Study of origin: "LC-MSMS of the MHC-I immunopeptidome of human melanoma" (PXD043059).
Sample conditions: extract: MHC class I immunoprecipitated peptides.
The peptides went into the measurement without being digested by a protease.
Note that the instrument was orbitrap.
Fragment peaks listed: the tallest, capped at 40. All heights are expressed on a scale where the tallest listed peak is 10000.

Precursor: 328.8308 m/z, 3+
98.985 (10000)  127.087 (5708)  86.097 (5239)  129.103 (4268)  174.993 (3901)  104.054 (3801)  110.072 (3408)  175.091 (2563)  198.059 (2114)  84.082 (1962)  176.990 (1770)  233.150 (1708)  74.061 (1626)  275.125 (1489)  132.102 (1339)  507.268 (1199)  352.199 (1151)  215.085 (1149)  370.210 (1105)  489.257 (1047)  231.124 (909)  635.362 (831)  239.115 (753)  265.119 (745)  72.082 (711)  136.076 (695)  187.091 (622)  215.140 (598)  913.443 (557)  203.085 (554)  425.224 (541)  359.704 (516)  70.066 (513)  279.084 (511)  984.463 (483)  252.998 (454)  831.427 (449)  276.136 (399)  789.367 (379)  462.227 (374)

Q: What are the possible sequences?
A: AMM(+15.99)KHHTL
Conf.: very high, 98%

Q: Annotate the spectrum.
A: T immonium 74.06, K-NH3 immonium 84.08, L/I immonium 86.10, M immonium 104.05, H immonium 110.07, y(1) 132.10, a(2) 175.09, b(2) 203.09, y(2)-H2O 215.14, y(2) 233.15, y(3)-H2O 352.20, y(3) 370.21, y(4)-H2O 489.26, y(4) 507.27, y(5) 635.36, y(7) 913.44